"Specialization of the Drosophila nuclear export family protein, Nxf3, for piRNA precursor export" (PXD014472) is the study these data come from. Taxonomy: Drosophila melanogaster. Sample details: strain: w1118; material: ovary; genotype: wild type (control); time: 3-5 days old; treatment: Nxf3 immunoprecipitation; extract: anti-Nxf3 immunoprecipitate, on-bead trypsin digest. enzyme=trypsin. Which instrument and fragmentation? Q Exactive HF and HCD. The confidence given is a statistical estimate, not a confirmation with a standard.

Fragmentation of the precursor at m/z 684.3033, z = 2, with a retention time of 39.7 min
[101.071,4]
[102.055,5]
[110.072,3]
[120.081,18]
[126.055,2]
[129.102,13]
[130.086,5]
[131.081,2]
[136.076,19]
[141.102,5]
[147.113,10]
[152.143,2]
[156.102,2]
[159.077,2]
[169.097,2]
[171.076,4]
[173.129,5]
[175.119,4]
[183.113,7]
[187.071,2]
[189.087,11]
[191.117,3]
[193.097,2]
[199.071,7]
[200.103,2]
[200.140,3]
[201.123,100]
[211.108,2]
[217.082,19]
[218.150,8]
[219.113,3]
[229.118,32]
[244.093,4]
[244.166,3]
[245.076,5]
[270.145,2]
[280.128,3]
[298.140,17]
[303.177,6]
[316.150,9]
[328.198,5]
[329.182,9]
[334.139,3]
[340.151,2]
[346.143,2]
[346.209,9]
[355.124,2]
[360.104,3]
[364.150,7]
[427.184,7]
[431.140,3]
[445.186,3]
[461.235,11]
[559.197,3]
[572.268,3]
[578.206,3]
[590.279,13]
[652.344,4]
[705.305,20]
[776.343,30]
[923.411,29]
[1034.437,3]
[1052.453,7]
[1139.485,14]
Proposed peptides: {"DLSEFADEDQAK": "99%"}
PTMs: none; Chemical formula: C57H86N14O25; Precursor error: +2.3 ppm; Explained intensity: 83%; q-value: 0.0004; Protein match: N-terminal amino-acid N(alpha)-acetyltransferase NatA (vnc, Q9VT75); Protein's organism: Drosophila melanogaster; Residues whose order the peaks leave open: D1-L2
Interpreted peaks:
101.071 immonium Q
102.055 immonium E
120.081 immonium F
129.102 y1-H2O
130.086 y1-NH3
147.113 y1
159.077 internal AD-CO
187.071 internal AD
189.087 internal SE-CO
191.117 internal FA-CO
199.071 internal SE-H2O
200.103 internal QA
200.140 y2-H2O
201.123 a2
211.108 b2-H2O
217.082 internal SE
218.150 y2
219.113 internal FA
229.118 b2
244.093 internal DQ
245.076 internal DE
298.140 b3-H2O
316.150 b3
328.198 y3-H2O
329.182 y3-NH3
334.139 internal FAD
346.209 y3
360.104 internal DED
364.150 internal SEF
427.184 b4-H2O
431.140 internal ADED
461.235 y4
572.268 y5-H2O
590.279 y5
705.305 y6
776.343 y7
923.411 y8
1034.437 y9-H2O
1052.453 y9
1139.485 y10